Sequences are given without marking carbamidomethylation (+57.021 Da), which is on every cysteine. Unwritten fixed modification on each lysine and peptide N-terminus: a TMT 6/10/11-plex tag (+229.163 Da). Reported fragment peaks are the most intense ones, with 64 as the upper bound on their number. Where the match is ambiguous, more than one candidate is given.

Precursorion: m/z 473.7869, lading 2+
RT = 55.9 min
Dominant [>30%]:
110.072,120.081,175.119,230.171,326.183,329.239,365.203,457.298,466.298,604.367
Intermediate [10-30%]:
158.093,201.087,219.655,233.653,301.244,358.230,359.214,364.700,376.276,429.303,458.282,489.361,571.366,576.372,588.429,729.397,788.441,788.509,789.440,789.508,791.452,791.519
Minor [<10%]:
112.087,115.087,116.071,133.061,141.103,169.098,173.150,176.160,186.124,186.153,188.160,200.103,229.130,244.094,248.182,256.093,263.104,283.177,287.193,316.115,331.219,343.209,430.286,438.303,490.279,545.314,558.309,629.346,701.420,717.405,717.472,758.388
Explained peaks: 112.087 is Imm-R-NH3, 120.081 is Imm-F, 158.093 is y1-NH3, 175.119 is y1, 229.130 is y2-NH3, 230.171 is tag ion, 287.193 is b1, 326.183 is y3-NH3, 343.209 is y3, 358.230 is b2, 429.303 is a3, 457.298 is b3, 490.279 is y4, 576.372 is a4, 604.367 is b4, 701.420 is b5
What it could be:
- GAVFPAR - probable
Modifications: only the fixed ones
Elemental formula: C41[13C]4H72N11[15N]O10
Calculated mass: 945.5599 Da
Mass error: -0.7 ppm
Matched intensity: 43%
Protein: Acetyl-CoA carboxylase (ACC1, Q00955)
Protein positions: 873-879
Organism: Saccharomyces cerevisiae
Measured neutral mass: 945.559 Da
Stretches of unproven order: none

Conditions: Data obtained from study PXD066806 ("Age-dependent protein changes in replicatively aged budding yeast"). The sample is from Saccharomyces cerevisiae. Sample conditions: strain: BY4743 (diploid); material: isolated nuclei. The enzyme used for digestion was trypsin. Run on Q Exactive.